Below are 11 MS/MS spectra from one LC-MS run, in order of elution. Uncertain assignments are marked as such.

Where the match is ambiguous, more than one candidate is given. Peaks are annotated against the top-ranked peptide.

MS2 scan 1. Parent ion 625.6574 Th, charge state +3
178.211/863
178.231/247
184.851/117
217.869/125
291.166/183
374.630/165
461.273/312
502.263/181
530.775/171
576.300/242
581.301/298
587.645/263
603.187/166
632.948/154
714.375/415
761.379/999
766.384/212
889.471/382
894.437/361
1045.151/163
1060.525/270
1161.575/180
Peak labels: y3 291.166 | y5 461.273 | y6 576.300 | y8 761.379 | y9 2+ 502.263 | y10 1060.525 | y10 2+ 530.775 | y11 1161.575 | y11 2+ 581.301 | b8 714.375
Peptide: KTAEAGGVTGK(+114.04)GQDGIGSK
Estimated confidence: 90%
Modifications: a diglycine remnant of ubiquitin on K11; Formula: C76H131N25O30; Intensity explained: 50%; Taxon: Homo sapiens; Observed mass: 1873.950 Da

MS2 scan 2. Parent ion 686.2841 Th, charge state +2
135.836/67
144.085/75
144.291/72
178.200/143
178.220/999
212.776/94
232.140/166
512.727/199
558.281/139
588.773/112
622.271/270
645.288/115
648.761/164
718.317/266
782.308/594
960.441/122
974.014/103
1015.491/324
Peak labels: y2 232.140 | y5 622.271 | y6 782.308 | y7 2+ 512.727 | y5-CH4SO 558.281 | y7-CH4SO 960.441
Peptide: ESMK(+114.04)C(+57.02)GM(+15.99)WGR
Estimated confidence: 90%
Modifications: a diglycine remnant of ubiquitin on K4, carbamidomethylation on C5 and oxidation on M7; Formula: C54H86N18O18S3; Intensity explained: 37%; Taxon: Homo sapiens; Observed mass: 1370.554 Da

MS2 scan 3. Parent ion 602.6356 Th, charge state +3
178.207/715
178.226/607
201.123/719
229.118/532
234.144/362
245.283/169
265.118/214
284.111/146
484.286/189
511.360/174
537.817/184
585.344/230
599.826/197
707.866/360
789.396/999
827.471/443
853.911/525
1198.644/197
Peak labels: y2 234.144 | y4 484.286 | y5 585.344 | y6 827.471 | y9 1198.644 | y9 2+ 599.826 | y11 2+ 707.866 | y12 2+ 789.396 | y13 2+ 853.911 | b2 229.118 | a2 201.123
Peptide: VEYSEEELK(+114.04)THISK
Estimated confidence: 99%
Modifications: a diglycine remnant of ubiquitin on K9; Formula: C78H124N20O29; Intensity explained: 68%; Taxon: Homo sapiens; Observed mass: 1804.885 Da

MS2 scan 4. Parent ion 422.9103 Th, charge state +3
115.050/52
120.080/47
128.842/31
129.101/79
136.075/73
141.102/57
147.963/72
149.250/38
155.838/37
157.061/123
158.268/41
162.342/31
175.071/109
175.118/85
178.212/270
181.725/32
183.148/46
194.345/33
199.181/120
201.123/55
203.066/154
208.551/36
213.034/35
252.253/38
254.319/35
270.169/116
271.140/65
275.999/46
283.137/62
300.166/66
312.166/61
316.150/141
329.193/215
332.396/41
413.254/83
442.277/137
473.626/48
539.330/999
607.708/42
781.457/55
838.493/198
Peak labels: y1 175.118 | y3 329.193 | y4 442.277 | y5 539.330 | y5 2+ 270.169 | y6 781.457 | y7 838.493 | b2 203.066 | b3 316.150 | y3-NH3 312.166 | a2 175.071 | internal-GK(+114.04) 300.166 | internal-LGK(+114.04) 413.254
Peptide: SDLLGK(+114.04)PLGPR
Estimated confidence: 99%
Modifications: a diglycine remnant of ubiquitin on K6; Formula: C55H95N17O17; Intensity explained: 59%; Taxon: Homo sapiens; Observed mass: 1265.709 Da

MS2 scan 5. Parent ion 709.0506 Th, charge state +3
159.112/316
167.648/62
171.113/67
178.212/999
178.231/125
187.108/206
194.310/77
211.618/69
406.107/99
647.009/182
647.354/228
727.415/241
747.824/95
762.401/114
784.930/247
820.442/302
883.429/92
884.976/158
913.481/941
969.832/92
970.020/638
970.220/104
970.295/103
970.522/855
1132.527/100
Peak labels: y6 727.415 | y13 2+ 784.930 | y14 2+ 820.442 | y15 2+ 884.976 | y16 2+ 913.481 | y17 2+ 970.020 | b2 187.108 | a2 159.112 | internal-LG 171.113 | y17 2+ iso1 970.522
Peptide: SVLGEADQK(+114.04)GSLVAPDRLR
Estimated confidence: 90%
Modifications: a diglycine remnant of ubiquitin on K9; Formula: C89H153N29O31; Intensity explained: 61%; Taxon: Homo sapiens; Observed mass: 2124.130 Da

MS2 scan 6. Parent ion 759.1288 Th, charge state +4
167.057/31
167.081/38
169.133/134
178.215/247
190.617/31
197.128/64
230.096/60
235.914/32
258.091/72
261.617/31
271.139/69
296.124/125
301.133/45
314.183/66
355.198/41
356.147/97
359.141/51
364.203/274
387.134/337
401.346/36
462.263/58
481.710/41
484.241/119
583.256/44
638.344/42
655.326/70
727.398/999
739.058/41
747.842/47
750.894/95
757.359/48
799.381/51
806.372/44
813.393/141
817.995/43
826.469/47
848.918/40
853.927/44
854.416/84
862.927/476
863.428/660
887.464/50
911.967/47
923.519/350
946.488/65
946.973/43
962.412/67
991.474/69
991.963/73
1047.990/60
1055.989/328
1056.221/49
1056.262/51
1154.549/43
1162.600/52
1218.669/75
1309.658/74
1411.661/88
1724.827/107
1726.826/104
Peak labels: y6 727.398 | y6 2+ 364.203 | y7 826.469 | y8 923.519 | y8 2+ 462.263 | y11 1309.658 | y11 2+ 655.326 | b2 314.183 | b8 962.412 | b8 2+ 481.710 | b14 2+ 813.393 | b15 1724.827 | b15 2+ 862.927 | b17 2+ 991.474 | b18 2+ 1055.989 | y6-H2O 2+ 355.198 | b13-H2O 2+ 747.842 | b15-H2O 2+ 853.927 | b15-NH3 2+ 854.416 | internal-VP-CO 169.133 | internal-VP 197.128 | internal-PC(+57.02)-CO 230.096 | internal-PC(+57.02) 258.091 | internal-PEE 356.147 | internal-PC(+57.02)E 387.134 | internal-PEEK 484.241 | internal-PC(+57.02)EPV 583.256 | b15 2+ iso1 863.428
Peptide: AK(+114.04)DTSSEEVNLSHIVPC(+57.02)EPVPEEKPK
Estimated confidence: 90%
Modifications: a diglycine remnant of ubiquitin on K2 and carbamidomethylation on C17; Formula: C129H209N35O47S; Intensity explained: 72%; Taxon: Homo sapiens; Observed mass: 3032.486 Da

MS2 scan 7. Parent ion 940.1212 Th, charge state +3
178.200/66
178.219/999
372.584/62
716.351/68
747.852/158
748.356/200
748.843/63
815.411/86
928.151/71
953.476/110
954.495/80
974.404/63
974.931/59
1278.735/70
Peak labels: y10 953.476 | y15 2+ 747.852 | b6 716.351 | b7 815.411 | y15 2+ iso1 748.356
Peptide: AK(+114.04)AAEMVPDLPSPPM(+15.99)EAPAPASNPSGR
Estimated confidence: 60%
Observed mass: 2817.342 Da

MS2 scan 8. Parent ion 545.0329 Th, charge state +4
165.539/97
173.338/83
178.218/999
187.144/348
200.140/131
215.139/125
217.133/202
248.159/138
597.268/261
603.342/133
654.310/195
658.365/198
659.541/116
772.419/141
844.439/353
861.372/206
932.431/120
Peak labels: y2 248.159 | y7 861.372 | y8 932.431 | y11 2+ 597.268 | b2 215.139 | a2 187.144
Peptide: TLMK(+114.04)ALVLGGFAHMDTETK
Estimated confidence: 90%
Modifications: a diglycine remnant of ubiquitin on K4; Formula: C95H157N25O29S2; Intensity explained: 31%; Taxon: Homo sapiens; Observed mass: 2176.102 Da

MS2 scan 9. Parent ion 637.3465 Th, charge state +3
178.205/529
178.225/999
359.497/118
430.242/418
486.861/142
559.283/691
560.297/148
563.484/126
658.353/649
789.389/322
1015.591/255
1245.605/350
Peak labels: y4 430.242 | y5 559.283 | y6 658.353 | y7 789.389 | y11 1245.605
Peptide: VPILK(+114.04)PMDLMVEASPR
Estimated confidence: 90%
Modifications: a diglycine remnant of ubiquitin on K5; Formula: C84H144N22O24S2; Intensity explained: 51%; Taxon: Homo sapiens; Observed mass: 1909.018 Da

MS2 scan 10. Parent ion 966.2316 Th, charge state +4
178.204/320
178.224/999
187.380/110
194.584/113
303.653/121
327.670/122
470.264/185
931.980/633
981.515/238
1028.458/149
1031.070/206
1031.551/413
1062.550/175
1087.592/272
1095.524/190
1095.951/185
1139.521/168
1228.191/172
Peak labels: y16 2+ 931.980 | y17 2+ 981.515 | y19 2+ 1087.592 | y22 2+ 1228.191
Peptide: INSNYEFC(+57.02)DTYPAIIVVPTSVK(+114.04)DDDLSKVAAFR
Estimated confidence: 40%
Competing matches: INSNYEFC(+57.02)DTYPAIIVVPTSVKDDDLSK(+114.04)VAAFR, 20%
Same sequence; the site is what is uncertain.
Observed mass: 3860.897 Da

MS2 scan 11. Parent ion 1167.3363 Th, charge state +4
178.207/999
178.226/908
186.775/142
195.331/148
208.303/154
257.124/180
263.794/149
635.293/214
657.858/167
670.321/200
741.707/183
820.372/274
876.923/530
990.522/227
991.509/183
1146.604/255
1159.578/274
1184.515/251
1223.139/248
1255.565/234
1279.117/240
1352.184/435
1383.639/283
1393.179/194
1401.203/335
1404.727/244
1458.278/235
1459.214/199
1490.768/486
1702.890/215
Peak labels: y5 635.293 | y7 990.522 | y9 1146.604 | y13 1490.768 | y21 2+ 1223.139 | y24 2+ 1401.203 | b6 670.321 | b10 1184.515 | b11 1255.565 | b12 1383.639 | b14 2+ 820.372 | b15 2+ 876.923 | internal-QQ 257.124
Peptide: ANSHFIEEQQAQQQLIVEQQDEQLELVSGSIGVLK(+114.04)NMSQR
Estimated confidence: 90%
Modifications: a diglycine remnant of ubiquitin on K35; Formula: C197H321N59O70S; Intensity explained: 42%; Taxon: Homo sapiens; Observed mass: 4665.316 Da

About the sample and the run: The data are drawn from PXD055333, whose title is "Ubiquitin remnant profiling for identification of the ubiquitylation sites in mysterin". The sample was taken from Homo sapiens. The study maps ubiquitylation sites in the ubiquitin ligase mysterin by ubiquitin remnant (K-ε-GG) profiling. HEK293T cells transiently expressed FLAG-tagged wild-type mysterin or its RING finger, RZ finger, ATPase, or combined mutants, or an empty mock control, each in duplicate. The sample: strain: HEK293T; material: cells; genotype: mysterin ATPase mutant (K2426A/K2775A) overexpression; extract: K-ε-GG ubiquitin remnant peptide enrichment. Proteolysis: trypsin. Fragmentation was carried out by HCD, with Orbitrap Fusion Lumos as the instrument.